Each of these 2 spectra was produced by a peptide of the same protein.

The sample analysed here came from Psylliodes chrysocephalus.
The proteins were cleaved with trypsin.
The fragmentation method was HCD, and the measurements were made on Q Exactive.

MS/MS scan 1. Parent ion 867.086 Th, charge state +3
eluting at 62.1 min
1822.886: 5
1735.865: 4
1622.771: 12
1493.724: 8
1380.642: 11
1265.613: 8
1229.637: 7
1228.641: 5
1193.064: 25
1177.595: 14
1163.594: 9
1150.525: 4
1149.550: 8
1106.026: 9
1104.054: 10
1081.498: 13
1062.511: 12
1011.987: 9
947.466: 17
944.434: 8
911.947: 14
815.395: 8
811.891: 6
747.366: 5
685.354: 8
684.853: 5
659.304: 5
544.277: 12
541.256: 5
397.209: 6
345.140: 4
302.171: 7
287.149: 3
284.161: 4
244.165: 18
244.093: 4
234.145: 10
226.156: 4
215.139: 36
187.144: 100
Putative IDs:
  TLSSSTEASIEIDALHEGVDFYSK - almost certain
Explained peaks:
m/z 187.14: a2
m/z 215.14: b2
m/z 234.15: y2
m/z 284.16: b3-18
m/z 302.17: b3
m/z 397.21: y3
m/z 541.26: y9^2
m/z 544.28: y4
m/z 659.30: y5
m/z 747.37: y13^2
m/z 811.89: y14^2
m/z 815.40: y7
m/z 911.95: y16^2
m/z 944.43: y8
m/z 947.47: y17^2
m/z 1011.99: y18^2
m/z 1062.51: y19^2
m/z 1081.50: y9
m/z 1106.03: y20^2
m/z 1149.55: y21^2
m/z 1193.06: y22^2
m/z 1265.61: y11
m/z 1380.64: y12
m/z 1493.72: y13
m/z 1622.77: y14
m/z 1735.87: y15
m/z 1822.89: y16

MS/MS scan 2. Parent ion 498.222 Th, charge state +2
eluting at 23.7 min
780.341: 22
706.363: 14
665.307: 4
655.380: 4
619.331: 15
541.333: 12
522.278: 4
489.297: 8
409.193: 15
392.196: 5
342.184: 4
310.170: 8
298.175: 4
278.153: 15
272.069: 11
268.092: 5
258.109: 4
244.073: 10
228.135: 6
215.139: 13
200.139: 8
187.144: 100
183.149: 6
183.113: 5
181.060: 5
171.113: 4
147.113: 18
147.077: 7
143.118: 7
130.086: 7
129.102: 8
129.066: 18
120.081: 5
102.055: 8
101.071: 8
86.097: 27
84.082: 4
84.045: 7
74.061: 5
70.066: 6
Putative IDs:
  EC(cam)SPIMMK - almost certain
Explained peaks:
m/z 70.07: Imm-P
m/z 84.05: Imm-E-18
m/z 84.08: Imm-K-17
m/z 86.10: Imm-L/I
m/z 102.06: a1
m/z 129.10: y1-18
m/z 130.09: y1-17
m/z 147.11: y1
m/z 272.07: b2-18
m/z 278.15: y2
m/z 298.18: int SPI
m/z 310.17: y5^2
m/z 342.18: int PIM
m/z 409.19: y3
m/z 522.28: y4
m/z 619.33: y5
m/z 706.36: y6

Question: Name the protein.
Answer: Heat shock protein 70 (PSYICH_LOCUS4921, A0A9P0GBN2).

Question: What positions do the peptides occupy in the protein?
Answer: TLSSSTEASIEIDALHEGVDFYSK (274-297), ECSPIMMK (602-609).

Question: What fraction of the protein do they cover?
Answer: In residues: 32 of 633, or 5%.